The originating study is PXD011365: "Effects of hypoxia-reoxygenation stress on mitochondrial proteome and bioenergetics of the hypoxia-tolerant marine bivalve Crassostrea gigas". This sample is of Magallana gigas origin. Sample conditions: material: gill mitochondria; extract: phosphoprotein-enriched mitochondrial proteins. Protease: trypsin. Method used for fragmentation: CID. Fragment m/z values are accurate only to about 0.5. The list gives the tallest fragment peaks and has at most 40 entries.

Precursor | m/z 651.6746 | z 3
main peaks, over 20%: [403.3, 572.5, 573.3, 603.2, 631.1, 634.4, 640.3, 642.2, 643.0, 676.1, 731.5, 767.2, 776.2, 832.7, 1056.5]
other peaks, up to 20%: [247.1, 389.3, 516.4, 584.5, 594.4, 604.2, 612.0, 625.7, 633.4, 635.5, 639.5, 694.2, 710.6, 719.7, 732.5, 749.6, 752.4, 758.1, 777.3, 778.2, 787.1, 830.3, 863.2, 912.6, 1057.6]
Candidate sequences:
  DLNLIHQSDSVQSIIDR - 99%
Formula: C82H137N25O30
Intensity explained: 35%
Bonds covered: 8 of 16
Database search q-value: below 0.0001
Protein: Uncharacterized protein (A0A8W8KUJ4)
Residues: 36-52
Species: Magallana gigas
Measured neutral mass: 1952.002 Da
Peaks accounted for:
| m/z | ion |
|---|---|
| 603.2 | y5 |
| 731.5 | y6 |
| 676.1 | b12^2 |
| 776.2 | b14^2 |
| 832.7 | b15^2 |
| 403.3 | y3 |
| 863.2 | y15^2 |
| 612.0 | b11^2 |
| 830.3 | y7 |
| 719.7 | b13^2 |
| 516.4 | y4 |
| 732.5 | y6 13C |
| 604.2 | y5 13C |
| 749.6 | y13^2 |